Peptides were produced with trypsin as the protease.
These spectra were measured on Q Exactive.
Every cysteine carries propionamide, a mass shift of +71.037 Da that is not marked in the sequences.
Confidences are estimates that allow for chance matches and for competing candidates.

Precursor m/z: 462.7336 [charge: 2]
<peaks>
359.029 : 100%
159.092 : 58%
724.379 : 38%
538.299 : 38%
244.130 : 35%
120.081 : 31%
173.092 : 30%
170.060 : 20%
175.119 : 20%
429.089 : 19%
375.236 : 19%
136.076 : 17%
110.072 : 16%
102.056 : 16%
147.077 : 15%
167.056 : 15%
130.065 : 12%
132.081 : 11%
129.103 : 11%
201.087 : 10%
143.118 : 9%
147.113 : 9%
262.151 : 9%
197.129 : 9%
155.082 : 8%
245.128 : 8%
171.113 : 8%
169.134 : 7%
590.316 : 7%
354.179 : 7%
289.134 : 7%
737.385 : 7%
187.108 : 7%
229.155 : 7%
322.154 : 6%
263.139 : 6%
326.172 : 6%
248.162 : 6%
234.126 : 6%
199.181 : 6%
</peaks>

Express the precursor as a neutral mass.
The neutral mass is 923.453 Da, from (m/z − 1.00728) × 2.

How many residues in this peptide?
The peptide is 7 residues long.

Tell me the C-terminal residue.
Arginine, R.

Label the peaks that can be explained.
175.119 y1+ +R
262.151 y2+ +S
375.236 y3+ +I
538.299 y4+ +Y
724.379 y5+ +W
201.087 b2+ +EA
354.179 y5-NH3++
102.056 a1+
173.092 a2+
136.076 imm Y
159.092 imm W

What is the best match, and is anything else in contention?
EAWYISR (prob. 99%)

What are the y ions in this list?
y1, y2, y3, y4 and y5.